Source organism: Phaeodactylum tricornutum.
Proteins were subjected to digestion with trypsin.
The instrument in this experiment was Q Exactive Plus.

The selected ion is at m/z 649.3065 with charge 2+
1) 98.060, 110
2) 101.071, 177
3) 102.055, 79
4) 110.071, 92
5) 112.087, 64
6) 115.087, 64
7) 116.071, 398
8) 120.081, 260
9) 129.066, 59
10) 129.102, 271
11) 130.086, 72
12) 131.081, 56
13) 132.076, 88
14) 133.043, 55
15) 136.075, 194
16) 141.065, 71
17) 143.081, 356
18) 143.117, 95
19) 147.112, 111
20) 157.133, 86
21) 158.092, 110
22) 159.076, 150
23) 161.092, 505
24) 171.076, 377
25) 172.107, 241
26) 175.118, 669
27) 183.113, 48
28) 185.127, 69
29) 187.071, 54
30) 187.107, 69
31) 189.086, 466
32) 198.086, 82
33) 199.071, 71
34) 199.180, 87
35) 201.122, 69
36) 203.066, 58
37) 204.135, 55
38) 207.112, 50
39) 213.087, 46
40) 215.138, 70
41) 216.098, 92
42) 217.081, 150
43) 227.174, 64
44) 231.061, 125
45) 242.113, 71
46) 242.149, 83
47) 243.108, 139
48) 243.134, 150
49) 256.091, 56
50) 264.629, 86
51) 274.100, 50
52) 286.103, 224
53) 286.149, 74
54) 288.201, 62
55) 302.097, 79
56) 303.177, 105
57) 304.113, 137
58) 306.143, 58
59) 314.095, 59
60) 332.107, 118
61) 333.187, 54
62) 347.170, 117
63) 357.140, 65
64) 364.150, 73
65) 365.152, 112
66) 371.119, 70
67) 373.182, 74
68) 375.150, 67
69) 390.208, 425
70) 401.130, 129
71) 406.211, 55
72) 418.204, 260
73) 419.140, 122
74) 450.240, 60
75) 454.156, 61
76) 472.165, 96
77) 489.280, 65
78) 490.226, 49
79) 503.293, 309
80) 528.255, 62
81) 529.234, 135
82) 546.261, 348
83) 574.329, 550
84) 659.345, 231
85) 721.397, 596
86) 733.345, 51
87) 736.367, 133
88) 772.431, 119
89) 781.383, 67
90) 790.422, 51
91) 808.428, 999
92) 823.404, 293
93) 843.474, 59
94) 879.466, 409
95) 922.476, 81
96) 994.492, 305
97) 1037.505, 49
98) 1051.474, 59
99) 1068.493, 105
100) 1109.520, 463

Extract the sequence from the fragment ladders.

Precursor at m/z 649.3065 and 2+, hence neutral mass 1296.598 Da.

Take water plus a proton (19.018) as the start and read the y series from the C-terminus:
y1 175.118: +156.100 = R
y2 303.177: +128.059 = Q
y3 390.208: +87.031 = S
y4 503.293: +113.085 = L/I
y5 574.329: +71.036 = A
y6 721.397: +147.068 = F
y7 808.428: +87.031 = S
y8 879.466: +71.038 = A
y9 994.492: +115.026 = D
y10 1109.520: +115.028 = D
Between the last y ion and the whole peptide (MH+): 188.09 = maybe S + T; order not shown

b series from the N-terminal end, starting value H+ (1.007):
b2 189.086: +188.079 = maybe G + M, or S + T; order not shown
b3 304.113: +115.027 = D
b4 419.140: +115.027 = D

So far the sequence reads [gap 188.079]DDASFALSQR, with masses in place of the unread parts. Mass does not tell L from I, so L stands for either.

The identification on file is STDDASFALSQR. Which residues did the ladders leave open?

Gap 188.079 -> ST (188.080)
Total: 1296.595 Da calculated, 1296.598 Da from the precursor.

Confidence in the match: 99%
Fragment annotation: 175.12 y1 | 303.18 y2 | 390.21 y3 | 503.29 y4 | 574.33 y5 | 721.40 y6 | 808.43 y7 | 879.47 y8 | 994.49 y9 | 1109.52 y10 | 189.09 b2 | 304.11 b3 | 419.14 b4 | 158.09 y1-17 | 286.15 y2-17 | 373.18 y3-17 | 790.42 y7-18 | 546.26 y10-18(2+) | 171.08 b2-18 | 286.10 b3-18 | 401.13 b4-18 | 472.17 b5-18 | 161.09 a2 | 131.08 internal AS-28 | 141.07 internal AS-18 | 157.13 internal AL-28 | 159.08 internal AS | 183.11 internal LS-18 | 185.13 internal AL | 187.07 internal DA | 198.09 internal SQ-18 | 199.07 internal TD-18 | 201.12 internal LS | 203.07 internal DD-28 | 216.10 internal SQ | 217.08 internal TD | 231.06 internal DD | 256.09 internal DAS-18 | 274.10 internal DAS | 302.10 internal DDA | 306.14 internal ASF | 314.10 internal TDD-18 | 332.11 internal TDD | 101.07 imm. Q | 112.09 imm. R-17 | 120.08 imm. F